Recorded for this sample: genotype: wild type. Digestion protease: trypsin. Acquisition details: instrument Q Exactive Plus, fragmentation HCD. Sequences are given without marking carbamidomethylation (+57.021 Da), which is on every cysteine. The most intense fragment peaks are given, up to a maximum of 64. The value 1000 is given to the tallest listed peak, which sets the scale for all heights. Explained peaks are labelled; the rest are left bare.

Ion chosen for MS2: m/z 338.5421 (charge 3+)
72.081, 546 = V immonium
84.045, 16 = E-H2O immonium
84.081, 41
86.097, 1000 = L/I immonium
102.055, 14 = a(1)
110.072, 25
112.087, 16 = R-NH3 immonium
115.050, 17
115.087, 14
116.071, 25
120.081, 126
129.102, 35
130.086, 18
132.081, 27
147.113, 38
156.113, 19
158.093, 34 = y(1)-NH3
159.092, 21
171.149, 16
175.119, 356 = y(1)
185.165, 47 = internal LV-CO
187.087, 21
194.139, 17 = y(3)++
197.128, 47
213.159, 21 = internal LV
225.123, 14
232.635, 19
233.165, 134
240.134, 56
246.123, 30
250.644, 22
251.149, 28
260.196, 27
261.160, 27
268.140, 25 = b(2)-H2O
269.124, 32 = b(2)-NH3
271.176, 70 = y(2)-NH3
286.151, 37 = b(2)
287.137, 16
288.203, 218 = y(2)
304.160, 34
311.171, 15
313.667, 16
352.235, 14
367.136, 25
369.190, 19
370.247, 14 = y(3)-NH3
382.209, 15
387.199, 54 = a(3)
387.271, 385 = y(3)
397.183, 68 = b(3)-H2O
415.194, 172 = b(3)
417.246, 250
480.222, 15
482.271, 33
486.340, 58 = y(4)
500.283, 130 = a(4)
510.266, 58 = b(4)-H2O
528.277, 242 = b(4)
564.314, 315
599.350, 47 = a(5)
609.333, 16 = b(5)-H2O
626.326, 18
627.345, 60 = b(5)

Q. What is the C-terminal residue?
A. Arginine (R).

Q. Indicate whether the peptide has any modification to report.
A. No modification to report.

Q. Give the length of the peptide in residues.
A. 8 amino acid residues.

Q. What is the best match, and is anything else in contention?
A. ERELVVLR (0.99)

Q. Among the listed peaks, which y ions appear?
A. y1, y2, y3 and y4.

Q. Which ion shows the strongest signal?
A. At m/z 86.097 the ion is L/I immonium, which denotes the immonium ion of leucine or isoleucine.